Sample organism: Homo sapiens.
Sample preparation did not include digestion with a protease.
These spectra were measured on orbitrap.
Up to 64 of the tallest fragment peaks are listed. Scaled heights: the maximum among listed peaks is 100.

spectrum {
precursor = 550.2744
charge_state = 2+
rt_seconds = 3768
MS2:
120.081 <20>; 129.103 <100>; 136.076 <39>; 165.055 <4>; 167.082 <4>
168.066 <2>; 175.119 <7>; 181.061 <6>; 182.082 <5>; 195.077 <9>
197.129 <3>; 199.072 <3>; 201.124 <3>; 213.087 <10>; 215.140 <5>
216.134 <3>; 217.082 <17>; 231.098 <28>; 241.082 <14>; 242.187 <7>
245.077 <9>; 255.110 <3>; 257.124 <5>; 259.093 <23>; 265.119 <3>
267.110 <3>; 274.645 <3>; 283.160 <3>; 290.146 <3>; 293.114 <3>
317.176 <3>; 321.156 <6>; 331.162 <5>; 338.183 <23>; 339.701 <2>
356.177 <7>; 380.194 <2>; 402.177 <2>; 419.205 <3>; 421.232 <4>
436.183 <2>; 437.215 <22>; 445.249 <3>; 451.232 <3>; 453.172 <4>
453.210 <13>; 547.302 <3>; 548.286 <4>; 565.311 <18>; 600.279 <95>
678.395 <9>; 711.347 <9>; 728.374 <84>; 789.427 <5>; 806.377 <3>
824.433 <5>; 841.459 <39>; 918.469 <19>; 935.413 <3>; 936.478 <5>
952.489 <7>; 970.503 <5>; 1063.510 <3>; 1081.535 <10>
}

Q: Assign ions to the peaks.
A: 182.082 y1 +Y, 338.183 y2 +R, 453.210 y3 +D, 600.279 y4 +F, 728.374 y5 +K, 841.459 y6 +L, 421.232 y6(2+), 970.503 y7 +E, 259.093 b2 +EE, 918.469 b7, 321.156 y2-NH3, 436.183 y3-NH3, 711.347 y5-NH3, 356.177 y5-NH3(2+), 824.433 y6-NH3, 952.489 y7-H2O, 241.082 b2-H2O, 231.098 a2, 242.187 internal-LK, 419.205 internal-FDR, 547.302 internal-KFDR, 120.081 imm F, 136.076 imm Y

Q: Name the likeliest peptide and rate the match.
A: EELKFDRY, secure, 99%

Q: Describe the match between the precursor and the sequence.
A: Theoretical m/z = 550.2746, thus error = -0.3 ppm.

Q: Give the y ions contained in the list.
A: y1, y2, y3, y4, y5, y6 and y7.

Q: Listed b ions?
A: b2 and b7.